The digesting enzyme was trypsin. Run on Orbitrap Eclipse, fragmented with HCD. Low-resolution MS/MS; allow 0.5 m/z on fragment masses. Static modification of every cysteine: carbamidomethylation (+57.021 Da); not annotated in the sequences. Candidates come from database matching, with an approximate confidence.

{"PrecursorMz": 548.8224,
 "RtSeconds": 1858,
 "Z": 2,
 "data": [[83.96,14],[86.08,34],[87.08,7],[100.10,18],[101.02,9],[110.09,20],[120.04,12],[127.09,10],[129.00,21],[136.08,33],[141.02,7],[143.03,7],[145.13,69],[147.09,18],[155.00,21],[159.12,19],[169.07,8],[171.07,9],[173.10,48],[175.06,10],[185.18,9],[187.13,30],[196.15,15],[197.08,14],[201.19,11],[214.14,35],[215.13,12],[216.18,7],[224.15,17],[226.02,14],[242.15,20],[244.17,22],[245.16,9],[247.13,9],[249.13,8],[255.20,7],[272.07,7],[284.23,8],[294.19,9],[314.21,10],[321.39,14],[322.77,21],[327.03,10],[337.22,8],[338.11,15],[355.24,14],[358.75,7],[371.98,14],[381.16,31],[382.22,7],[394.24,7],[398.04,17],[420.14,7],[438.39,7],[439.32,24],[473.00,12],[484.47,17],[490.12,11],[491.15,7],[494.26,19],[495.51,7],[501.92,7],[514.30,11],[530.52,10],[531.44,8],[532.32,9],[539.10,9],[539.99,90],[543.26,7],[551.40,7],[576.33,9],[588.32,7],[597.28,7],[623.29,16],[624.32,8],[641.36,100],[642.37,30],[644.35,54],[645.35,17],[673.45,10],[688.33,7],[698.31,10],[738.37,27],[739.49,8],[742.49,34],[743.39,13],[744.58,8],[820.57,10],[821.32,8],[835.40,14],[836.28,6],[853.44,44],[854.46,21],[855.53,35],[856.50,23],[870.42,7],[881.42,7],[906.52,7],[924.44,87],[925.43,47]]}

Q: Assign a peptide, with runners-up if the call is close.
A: QLLTPATGAPK (confidence 99%)

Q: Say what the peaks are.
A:
641.36  y7
539.99  parent-H2O++
853.44  b9
855.53  y9
214.14  a2
742.49  y8
86.08  Imm-L/I
642.37  y7 13C
439.32  b4-NH3
856.50  y9 13C
244.17  y2
854.46  b9 13C
242.15  b2
147.09  y1
224.15  b2-H2O
338.11  b3-NH3
835.40  b9-H2O
355.24  b3
321.39  y7++
743.39  y8 13C
337.22  b3-H2O
438.39  b4-H2O
836.28  b9-H2O 13C

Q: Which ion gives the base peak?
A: m/z 641.36, ion y7, the last 7 residues (PATGAPK), charge 1+.

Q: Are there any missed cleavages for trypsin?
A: No site was missed.

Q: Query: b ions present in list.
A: b2, b3 and b9.

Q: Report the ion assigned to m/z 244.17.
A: m/z 244.17 represents y2, namely the last 2 residues (PK), charge 1+.